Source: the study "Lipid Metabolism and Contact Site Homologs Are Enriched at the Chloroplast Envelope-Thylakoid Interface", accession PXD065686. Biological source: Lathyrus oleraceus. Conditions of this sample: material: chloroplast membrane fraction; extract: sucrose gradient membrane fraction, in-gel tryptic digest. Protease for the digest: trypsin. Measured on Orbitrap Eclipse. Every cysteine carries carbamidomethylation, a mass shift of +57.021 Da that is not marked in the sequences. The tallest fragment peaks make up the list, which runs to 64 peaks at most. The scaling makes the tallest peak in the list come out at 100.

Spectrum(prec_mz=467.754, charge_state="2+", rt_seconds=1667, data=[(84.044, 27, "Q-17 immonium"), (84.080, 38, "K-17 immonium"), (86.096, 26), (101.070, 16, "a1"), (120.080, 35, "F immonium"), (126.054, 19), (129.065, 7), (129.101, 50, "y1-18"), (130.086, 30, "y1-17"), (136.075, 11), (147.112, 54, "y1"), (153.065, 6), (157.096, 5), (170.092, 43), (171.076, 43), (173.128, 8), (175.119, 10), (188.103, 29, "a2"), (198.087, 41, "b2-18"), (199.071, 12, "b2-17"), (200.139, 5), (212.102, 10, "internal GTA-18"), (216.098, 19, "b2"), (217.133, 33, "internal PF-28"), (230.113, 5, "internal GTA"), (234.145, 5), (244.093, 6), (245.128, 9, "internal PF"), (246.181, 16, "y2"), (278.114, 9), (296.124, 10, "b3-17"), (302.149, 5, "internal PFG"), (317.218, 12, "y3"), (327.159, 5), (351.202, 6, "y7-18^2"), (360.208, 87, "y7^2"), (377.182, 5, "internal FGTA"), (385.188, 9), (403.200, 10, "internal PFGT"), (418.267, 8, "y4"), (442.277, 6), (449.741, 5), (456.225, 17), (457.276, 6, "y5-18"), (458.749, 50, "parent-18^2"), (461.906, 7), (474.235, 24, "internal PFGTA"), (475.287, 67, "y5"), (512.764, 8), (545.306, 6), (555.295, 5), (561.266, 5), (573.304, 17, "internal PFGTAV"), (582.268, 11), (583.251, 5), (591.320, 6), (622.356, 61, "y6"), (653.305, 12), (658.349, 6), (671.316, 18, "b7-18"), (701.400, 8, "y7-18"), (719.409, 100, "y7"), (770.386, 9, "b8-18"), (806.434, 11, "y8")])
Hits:
#1 QSPFGTAVK, probability 0.99
Modifications: none | Chemical formula: C42H67N11O13 | Monoisotopic mass: 933.4920 Da | Explained intensity: 75% | Bonds covered: 8 of 8 | Species: Pisum sativum | Precursor neutral mass: 933.493 Da | Stretches of unproven order: none